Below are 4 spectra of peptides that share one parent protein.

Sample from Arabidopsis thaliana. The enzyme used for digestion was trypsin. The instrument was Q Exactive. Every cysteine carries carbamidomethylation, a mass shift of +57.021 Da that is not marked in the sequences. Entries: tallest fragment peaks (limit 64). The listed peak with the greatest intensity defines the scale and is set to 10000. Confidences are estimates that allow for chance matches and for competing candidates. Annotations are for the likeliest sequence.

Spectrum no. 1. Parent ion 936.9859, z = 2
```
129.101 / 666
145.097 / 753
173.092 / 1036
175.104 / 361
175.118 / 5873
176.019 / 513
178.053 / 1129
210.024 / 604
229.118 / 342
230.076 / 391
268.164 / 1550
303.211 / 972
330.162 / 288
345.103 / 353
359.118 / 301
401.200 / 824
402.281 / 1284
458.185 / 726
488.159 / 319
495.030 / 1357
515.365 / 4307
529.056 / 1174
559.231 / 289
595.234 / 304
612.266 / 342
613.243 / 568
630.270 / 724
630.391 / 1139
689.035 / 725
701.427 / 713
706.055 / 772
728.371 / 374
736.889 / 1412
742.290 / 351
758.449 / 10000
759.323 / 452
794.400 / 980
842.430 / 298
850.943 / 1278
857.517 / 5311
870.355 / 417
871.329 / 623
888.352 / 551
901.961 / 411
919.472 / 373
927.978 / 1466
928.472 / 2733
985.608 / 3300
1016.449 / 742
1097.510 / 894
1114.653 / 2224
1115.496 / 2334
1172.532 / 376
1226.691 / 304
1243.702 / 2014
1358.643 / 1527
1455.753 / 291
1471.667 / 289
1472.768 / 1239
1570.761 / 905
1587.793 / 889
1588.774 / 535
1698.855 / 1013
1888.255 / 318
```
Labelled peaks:
| m/z | ion |
|---|---|
| 175.118 | y1 |
| 303.211 | y2 |
| 402.281 | y3 |
| 515.365 | y4 |
| 630.391 | y5 |
| 701.427 | y6 |
| 758.449 | y7 |
| 857.517 | y8 |
| 985.608 | y9 |
| 1114.653 | y10 |
| 1243.702 | y11 |
| 1472.768 | y13 |
| 736.889 | y13(2+) |
| 1587.793 | y14 |
| 794.400 | y14(2+) |
| 850.943 | y15(2+) |
| 173.092 | b2 |
| 401.200 | b4 |
| 630.270 | b6 |
| 759.323 | b7 |
| 888.352 | b8 |
| 1016.449 | b9 |
| 1172.532 | b11 |
| 1471.667 | b14 |
| 1570.761 | b15 |
| 1698.855 | b16 |
| 1455.753 | y13-17 |
| 728.371 | y13-17(2+) |
| 842.430 | y15-17(2+) |
| 268.164 | b3-18 |
| 612.266 | b6-18 |
| 613.243 | b6-17 |
| 742.290 | b7-17 |
| 870.355 | b8-18 |
| 871.329 | b8-17 |
| 1097.510 | b10-18 |
| 145.097 | a2 |
| 927.978 | prec-18(2+) |
| 928.472 | prec-17(2+) |
| 229.118 | internal LD |
| 230.076 | internal DN |
| 330.162 | internal TLD |
| 345.103 | internal DND |
| 359.118 | internal NDE |
| 458.185 | internal LDND |
| 488.159 | internal NDEE |
Candidate: ATLDNDEEKVGADIVKR - confident

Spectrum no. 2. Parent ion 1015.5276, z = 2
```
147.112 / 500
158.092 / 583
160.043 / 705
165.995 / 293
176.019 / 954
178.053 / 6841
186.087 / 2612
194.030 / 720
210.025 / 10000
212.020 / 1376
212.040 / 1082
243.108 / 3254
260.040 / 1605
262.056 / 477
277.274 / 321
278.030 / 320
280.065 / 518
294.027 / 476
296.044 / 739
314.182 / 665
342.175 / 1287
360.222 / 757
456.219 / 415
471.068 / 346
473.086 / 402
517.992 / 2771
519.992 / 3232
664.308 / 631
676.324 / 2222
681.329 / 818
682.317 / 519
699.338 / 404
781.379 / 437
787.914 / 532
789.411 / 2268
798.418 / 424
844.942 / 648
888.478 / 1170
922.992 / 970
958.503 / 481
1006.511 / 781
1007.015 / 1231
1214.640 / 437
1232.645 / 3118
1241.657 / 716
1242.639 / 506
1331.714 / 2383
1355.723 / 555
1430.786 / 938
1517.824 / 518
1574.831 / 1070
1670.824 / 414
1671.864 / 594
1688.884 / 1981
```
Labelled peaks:
| m/z | ion |
|---|---|
| 147.112 | y1 |
| 360.222 | y3 |
| 676.324 | y6 |
| 789.411 | y7 |
| 888.478 | y8 |
| 1232.645 | y11 |
| 1331.714 | y12 |
| 1430.786 | y13 |
| 1517.824 | y14 |
| 1574.831 | y15 |
| 787.914 | y15(2+) |
| 1688.884 | y16 |
| 844.942 | y16(2+) |
| 922.992 | y18(2+) |
| 958.503 | y19(2+) |
| 186.087 | b2 |
| 243.108 | b3 |
| 342.175 | b4 |
| 456.219 | b5 |
| 699.338 | b8 |
| 798.418 | b9 |
| 1241.657 | b13 |
| 1670.824 | b17 |
| 1214.640 | y11-18 |
| 1671.864 | y16-17 |
| 681.329 | b8-18 |
| 682.317 | b8-17 |
| 781.379 | b9-17 |
| 158.092 | a2 |
| 314.182 | a4 |
| 1006.511 | prec-18(2+) |
| 1007.015 | prec-17(2+) |
Candidate: NAGVNGSVVSEKVLSNDNVK - confident

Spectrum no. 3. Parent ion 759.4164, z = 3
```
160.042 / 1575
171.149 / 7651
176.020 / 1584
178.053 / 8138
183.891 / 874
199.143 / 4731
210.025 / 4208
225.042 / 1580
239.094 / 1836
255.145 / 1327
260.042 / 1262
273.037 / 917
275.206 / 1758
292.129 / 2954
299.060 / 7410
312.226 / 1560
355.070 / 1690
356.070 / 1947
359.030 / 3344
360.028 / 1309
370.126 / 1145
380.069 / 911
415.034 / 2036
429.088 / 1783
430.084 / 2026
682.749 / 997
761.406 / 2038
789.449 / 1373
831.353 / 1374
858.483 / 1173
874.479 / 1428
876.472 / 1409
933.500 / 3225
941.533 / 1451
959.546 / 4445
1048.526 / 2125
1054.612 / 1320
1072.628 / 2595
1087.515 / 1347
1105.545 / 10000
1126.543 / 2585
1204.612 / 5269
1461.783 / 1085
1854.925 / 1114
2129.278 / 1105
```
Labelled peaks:
| m/z | ion |
|---|---|
| 275.206 | y2 |
| 789.449 | y7 |
| 876.472 | y8 |
| 933.500 | y9 |
| 1048.526 | y10 |
| 1105.545 | y11 |
| 1204.612 | y12 |
| 199.143 | b2 |
| 312.226 | b3 |
| 858.483 | b8 |
| 959.546 | b9 |
| 1072.628 | b10 |
| 941.533 | b9-18 |
| 1054.612 | b10-18 |
| 171.149 | a2 |
Candidate: VVLTKETSTIVGDGSTQDAVKK - confident

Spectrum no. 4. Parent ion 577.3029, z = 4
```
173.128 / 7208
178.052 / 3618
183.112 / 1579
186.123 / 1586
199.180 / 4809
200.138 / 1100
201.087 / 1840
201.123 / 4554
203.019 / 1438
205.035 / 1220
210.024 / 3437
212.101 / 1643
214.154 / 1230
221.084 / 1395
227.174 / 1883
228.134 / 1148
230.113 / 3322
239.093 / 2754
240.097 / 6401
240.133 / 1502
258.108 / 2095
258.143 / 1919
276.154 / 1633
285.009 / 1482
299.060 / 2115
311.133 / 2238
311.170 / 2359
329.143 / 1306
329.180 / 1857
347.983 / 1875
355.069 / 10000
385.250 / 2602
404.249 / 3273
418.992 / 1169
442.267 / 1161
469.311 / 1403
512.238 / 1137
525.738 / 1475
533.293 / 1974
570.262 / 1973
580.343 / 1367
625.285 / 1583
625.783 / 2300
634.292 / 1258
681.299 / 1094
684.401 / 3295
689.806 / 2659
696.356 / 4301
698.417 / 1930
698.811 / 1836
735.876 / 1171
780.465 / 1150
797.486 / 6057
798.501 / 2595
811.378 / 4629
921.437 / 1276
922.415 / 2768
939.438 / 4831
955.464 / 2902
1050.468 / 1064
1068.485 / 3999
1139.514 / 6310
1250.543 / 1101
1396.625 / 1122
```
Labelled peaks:
| m/z | ion |
|---|---|
| 276.154 | y2 |
| 404.249 | y3 |
| 533.293 | y4 |
| 696.356 | y5 |
| 811.378 | y6 |
| 939.438 | y7 |
| 1068.485 | y8 |
| 1139.514 | y9 |
| 570.262 | y9(2+) |
| 634.292 | y10(2+) |
| 1396.625 | y11 |
| 698.811 | y11(2+) |
| 201.123 | b2 |
| 329.180 | b3 |
| 442.267 | b4 |
| 684.401 | b6 |
| 797.486 | b7 |
| 258.143 | y2-18 |
| 921.437 | y7-18 |
| 922.415 | y7-17 |
| 1050.468 | y8-18 |
| 525.738 | y8-18(2+) |
| 1250.543 | y10-17 |
| 625.285 | y10-18(2+) |
| 625.783 | y10-17(2+) |
| 689.806 | y11-18(2+) |
| 183.112 | b2-18 |
| 311.170 | b3-18 |
| 780.465 | b7-17 |
| 173.128 | a2 |
| 199.180 | internal LI-28 |
| 200.138 | internal NL-28 |
| 201.087 | internal AE |
| 212.101 | internal TQ-18 |
| 227.174 | internal LI |
| 228.134 | internal NL |
| 230.113 | internal TQ |
| 240.097 | internal EQ-18 |
| 258.108 | internal EQ |
| 311.133 | internal EQA-18 |
| 329.143 | internal EQA |
| 469.311 | internal IKNL |
Candidate: VTQIKNLIEQAEQDYEKEK - confident

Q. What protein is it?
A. Chaperonin 60 subunit beta 1, chloroplastic (CPN60B1, P21240).

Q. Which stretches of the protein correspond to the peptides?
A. VVLTKETSTIVGDGSTQDAVKK (377-398), VTQIKNLIEQAEQDYEKEK (400-418), ATLDNDEEKVGADIVKR (485-501), NAGVNGSVVSEKVLSNDNVK (513-532).

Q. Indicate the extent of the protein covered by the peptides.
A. They cover 13% of the protein, 78 of its 600 residues.